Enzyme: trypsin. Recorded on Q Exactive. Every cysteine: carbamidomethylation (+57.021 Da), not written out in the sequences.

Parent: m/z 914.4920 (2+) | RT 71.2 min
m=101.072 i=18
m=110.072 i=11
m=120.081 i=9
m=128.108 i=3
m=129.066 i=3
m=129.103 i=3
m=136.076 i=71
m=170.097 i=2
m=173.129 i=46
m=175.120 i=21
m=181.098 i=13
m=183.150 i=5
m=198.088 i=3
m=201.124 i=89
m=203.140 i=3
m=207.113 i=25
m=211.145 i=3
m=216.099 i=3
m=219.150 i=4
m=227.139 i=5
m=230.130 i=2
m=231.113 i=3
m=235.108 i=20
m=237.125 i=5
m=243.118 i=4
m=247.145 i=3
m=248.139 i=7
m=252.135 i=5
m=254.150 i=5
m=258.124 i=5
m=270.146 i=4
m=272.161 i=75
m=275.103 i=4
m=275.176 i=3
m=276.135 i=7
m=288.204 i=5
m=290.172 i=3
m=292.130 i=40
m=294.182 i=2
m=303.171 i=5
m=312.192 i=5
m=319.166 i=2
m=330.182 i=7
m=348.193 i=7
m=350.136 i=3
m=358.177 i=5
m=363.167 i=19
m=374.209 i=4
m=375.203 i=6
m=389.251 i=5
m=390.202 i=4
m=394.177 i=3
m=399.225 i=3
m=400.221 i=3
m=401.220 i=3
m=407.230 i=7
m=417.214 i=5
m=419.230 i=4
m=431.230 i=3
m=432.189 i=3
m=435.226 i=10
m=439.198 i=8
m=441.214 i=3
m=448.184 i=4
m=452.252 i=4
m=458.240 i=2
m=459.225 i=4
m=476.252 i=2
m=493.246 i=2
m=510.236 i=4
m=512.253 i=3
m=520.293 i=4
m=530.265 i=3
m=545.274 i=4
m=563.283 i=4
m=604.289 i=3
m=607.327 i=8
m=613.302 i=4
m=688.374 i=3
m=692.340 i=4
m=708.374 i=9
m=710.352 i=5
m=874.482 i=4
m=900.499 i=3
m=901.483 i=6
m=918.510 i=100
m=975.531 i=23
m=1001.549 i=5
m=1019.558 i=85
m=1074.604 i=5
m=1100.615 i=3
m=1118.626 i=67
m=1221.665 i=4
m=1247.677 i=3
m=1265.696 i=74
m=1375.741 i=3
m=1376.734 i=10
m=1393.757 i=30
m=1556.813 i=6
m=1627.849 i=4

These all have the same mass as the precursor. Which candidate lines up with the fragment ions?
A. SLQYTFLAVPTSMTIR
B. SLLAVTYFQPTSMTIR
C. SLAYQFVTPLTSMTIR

It's C: SLAYQFVTPLTSMTIR.

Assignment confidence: high, 99%
Assigned peaks: 918.510: y_8 | 201.124: b_2 | 1019.558: y_9 | 272.161: b_3 | 1265.696: y_11 | 136.076: immonium Y | 1118.626: y_10 | 173.129: a_2 | 292.130: int(YQ) | 1393.757: y_12 | 207.113: int(AY-CO) | 175.120: y_1 | 235.108: int(AY) | 363.167: int(AYQ) | 101.072: immonium Q | 435.226: b_4 | 1376.734: y_12-NH3 | 120.081: immonium F | 708.374: y_6 | 439.198: int(YQF) | 607.327: y_5 | 276.135: int(QF) | 248.139: int(QF-CO) | 407.230: a_4 | 348.193: int(LAY) | 375.203: int(QFV) | 901.483: y_8-NH3 | 1556.813: y_13 | 389.251: y_3 | 417.214: b_4-H2O | 312.192: int(TPL) | 710.352: b_6 | 254.150: b_3-H2O | 183.150: int(PL-CO) | 1001.549: y_9-H2O | 288.204: y_2 | 692.340: b_6-H2O | 1221.665: b_11 | 1627.849: y_14 | 219.150: int(FV-CO) | 563.283: b_5 | 520.293: y_4 | 545.274: b_5-H2O | 510.236: int(AYQF) | 530.265: int(PLTSM) | 1375.741: y_12-H2O | 900.499: y_8-H2O | 1100.615: y_10-H2O | 688.374: y_12-H2O++ | 211.145: int(PL) | 1247.677: y_11-H2O | 399.225: int(PLTS) | 247.145: int(FV) | 476.252: int(LAYQ) | 294.182: int(TPL-H2O)